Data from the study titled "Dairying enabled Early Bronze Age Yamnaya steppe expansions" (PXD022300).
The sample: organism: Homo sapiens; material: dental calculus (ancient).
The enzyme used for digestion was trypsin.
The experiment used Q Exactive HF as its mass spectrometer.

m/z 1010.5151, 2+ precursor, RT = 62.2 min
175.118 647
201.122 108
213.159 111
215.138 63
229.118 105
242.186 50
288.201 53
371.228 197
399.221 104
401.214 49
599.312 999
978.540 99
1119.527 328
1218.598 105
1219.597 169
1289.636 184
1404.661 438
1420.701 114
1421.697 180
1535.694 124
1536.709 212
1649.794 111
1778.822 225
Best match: IKELMDAVDEYIPTPER as its M+1 isotope (prob. 0.99)
Modifications: none
Chemical formula: C89H143N21O30S
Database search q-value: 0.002
Neutral mass: 2019.016 Da (M+1 peak)
Order not shown by the fragments: I1-K2, D9-I12, P13-T14, P15-E16
Peak labels: 599.31 (y5), 175.12 (y1), 1404.66 (y12), 1119.53 (y9), 1536.71 (y13 isotope), 371.23 (b3), 1289.64 (y11), 1421.70 (b12 isotope), 1219.60 (y10 isotope), 1535.69 (y13), 1420.70 (b12), 1218.60 (y10), 242.19 (b2), 401.21 (y3)